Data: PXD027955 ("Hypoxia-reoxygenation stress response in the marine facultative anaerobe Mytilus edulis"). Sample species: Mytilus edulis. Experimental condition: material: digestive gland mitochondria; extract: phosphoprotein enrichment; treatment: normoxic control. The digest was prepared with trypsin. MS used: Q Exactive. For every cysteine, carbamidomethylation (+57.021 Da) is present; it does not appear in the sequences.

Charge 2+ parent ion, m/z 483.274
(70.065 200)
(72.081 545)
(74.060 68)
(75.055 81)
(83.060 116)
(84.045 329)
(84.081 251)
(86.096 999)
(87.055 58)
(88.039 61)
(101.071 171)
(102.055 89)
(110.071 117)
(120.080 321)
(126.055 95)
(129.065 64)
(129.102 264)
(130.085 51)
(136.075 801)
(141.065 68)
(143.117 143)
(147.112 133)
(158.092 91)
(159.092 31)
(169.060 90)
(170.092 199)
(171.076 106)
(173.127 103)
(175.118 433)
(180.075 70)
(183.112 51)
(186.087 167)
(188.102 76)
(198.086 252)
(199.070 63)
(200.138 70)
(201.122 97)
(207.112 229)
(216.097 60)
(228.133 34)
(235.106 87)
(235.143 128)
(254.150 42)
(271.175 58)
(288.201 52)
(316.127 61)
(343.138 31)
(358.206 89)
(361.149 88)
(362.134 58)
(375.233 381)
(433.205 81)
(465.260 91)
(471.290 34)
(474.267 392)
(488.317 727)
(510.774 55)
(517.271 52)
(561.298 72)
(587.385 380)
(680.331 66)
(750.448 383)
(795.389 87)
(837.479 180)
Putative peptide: QSYVLSIR [very high]
Modifications: none; Formula: C43H72N12O13; Theoretical neutral mass: 964.5342 Da; Bonds covered: 7 of 7; Protein: Tyrosine-protein kinase (MEDL_53516, A0A8S3U615); Residues: 155-162; Taxon: Mytilus edulis; Observed mass: 964.533 Da; Residues whose order the peaks leave open: none
Annotation: V immonium 72.081, Q-NH3 immonium 84.045, L/I immonium 86.096, a1 101.071, Y immonium 136.075, y1-NH3 158.092, int(LS-CO) 173.127, y1 175.118, int(LS-H2O) 183.112, a2 188.102, b2-H2O 198.086, b2-NH3 199.070, int(LS) 201.122, b2 216.097, y2-NH3 271.175, y2 288.201, y3-NH3 358.206, b3-H2O 361.149, b3-NH3 362.134, y3 375.233, y4-NH3 471.290, precursor-H2O^2+ 474.267, y4 488.317, y5 587.385, y6 750.448, y7 837.479